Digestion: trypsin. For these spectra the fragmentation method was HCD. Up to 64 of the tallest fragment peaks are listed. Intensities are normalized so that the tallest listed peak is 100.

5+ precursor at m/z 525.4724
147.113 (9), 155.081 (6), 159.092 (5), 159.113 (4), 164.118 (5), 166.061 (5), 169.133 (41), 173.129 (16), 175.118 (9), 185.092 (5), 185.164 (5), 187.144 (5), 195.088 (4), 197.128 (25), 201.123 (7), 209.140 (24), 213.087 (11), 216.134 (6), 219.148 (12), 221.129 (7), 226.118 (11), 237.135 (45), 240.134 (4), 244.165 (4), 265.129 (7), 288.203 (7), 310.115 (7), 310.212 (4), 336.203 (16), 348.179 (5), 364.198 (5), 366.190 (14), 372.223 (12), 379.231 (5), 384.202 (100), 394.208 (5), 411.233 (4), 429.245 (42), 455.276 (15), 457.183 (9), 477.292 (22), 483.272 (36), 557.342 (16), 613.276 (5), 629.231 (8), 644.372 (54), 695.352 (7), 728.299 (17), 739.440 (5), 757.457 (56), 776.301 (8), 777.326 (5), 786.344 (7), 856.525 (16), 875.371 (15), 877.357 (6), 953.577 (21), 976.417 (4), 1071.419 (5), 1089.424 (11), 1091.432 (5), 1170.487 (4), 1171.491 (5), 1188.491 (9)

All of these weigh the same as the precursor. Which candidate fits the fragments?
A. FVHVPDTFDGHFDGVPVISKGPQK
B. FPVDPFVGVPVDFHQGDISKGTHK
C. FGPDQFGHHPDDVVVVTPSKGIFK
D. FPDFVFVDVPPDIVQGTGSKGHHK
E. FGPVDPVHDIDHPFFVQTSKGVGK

The answer is A, FVHVPDTFDGHFDGVPVISKGPQK. Per candidate, the matched b and y ions number 15 for A, 1 for B, 1 for C, 1 for D and 1 for E.

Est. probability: 0.99
Fragment matches:
147.113	y1
372.223	y3
429.245	y4
557.342	y5
644.372	y6
757.457	y7
379.231	y7 2+
856.525	y8
953.577	y9
477.292	y9 2+
384.202	b3
483.272	b4
695.352	b6
348.179	b6 2+
786.344	b14 2+
411.233	y4-H2O
739.440	y7-H2O
366.190	b3-H2O
219.148	a2
455.276	a4
155.081	int. GP
169.133	int. VP-CO
173.129	int. IS-CO
185.092	int. PD-CO
195.088	int. GH
197.128	int. VP
201.123	int. IS
209.140	int. VH-CO
213.087	int. PD
216.134	int. SK
226.118	int. PQ
237.135	int. VH
310.115	int. DGH
310.212	int. PVI
336.203	int. VHV
457.183	int. FDGH